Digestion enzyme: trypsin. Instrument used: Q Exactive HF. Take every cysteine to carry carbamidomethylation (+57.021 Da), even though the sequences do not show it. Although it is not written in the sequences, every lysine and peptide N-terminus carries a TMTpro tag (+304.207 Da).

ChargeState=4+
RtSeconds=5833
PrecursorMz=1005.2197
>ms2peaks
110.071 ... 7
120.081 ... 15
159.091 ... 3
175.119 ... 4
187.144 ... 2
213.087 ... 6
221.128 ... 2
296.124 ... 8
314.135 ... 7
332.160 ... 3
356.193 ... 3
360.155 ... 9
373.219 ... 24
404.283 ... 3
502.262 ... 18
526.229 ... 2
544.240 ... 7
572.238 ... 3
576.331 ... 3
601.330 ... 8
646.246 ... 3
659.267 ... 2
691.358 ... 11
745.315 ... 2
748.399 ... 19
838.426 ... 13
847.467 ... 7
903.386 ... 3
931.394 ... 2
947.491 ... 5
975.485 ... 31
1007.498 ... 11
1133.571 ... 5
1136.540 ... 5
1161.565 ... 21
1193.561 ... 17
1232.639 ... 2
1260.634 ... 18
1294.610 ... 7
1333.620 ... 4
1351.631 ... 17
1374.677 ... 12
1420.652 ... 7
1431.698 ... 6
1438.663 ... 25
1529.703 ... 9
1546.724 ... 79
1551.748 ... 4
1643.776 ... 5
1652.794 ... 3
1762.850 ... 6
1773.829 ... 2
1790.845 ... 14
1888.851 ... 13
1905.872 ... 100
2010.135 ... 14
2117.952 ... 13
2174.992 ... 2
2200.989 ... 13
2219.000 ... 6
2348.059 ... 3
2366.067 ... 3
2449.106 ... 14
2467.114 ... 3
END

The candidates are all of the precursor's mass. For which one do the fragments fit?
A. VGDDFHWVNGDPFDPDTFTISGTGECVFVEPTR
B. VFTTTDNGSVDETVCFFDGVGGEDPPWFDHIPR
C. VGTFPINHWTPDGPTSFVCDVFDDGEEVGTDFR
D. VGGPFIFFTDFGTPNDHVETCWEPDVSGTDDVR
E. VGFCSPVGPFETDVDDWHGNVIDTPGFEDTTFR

A
Count the b and y ions that match: 31 for A, 2 for B, 2 for C, 2 for D and 2 for E.

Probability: 99%
What each peak is: {"b14": 1905.872, "b11": 1546.724, "b6": 975.485, "y13": 1438.663, "y3": 373.219, "b7": 1161.565, "y6": 748.399, "y4": 502.262, "b8": 1260.634, "y12": 1351.631, "y10": 1193.561, "imm. F": 120.081, "b19-H2O": 2449.106, "b13": 1790.845, "b16": 2117.952, "b5": 838.426, "b14-NH3": 1888.851, "b17-H2O": 2200.989, "b9": 1374.677, "b4": 691.358, "y8": 1007.498, "internal DPF": 360.155, "b11-NH3": 1529.703, "internal PDT-H2O": 296.124, "y5": 601.330, "internal PDT": 314.135, "imm. H": 110.071, "y11": 1294.610, "y13-H2O": 1420.652, "y7": 847.467, "internal DP": 213.087, "b10": 1431.698, "b17": 2219.000, "a13": 1762.850, "b12": 1643.776, "y9": 1136.540, "a6": 947.491, "a7": 1133.571, "y14": 1551.748, "y1": 175.119, "y12-H2O": 1333.620, "b18-H2O": 2348.059, "internal PFDPD": 572.238, "b3": 576.331, "b19": 2467.114, "b18": 2366.067, "b1": 404.283, "y3-NH3": 356.193, "imm. W": 159.091, "y15": 1652.794, "b13-NH3": 1773.829, "a8": 1232.639}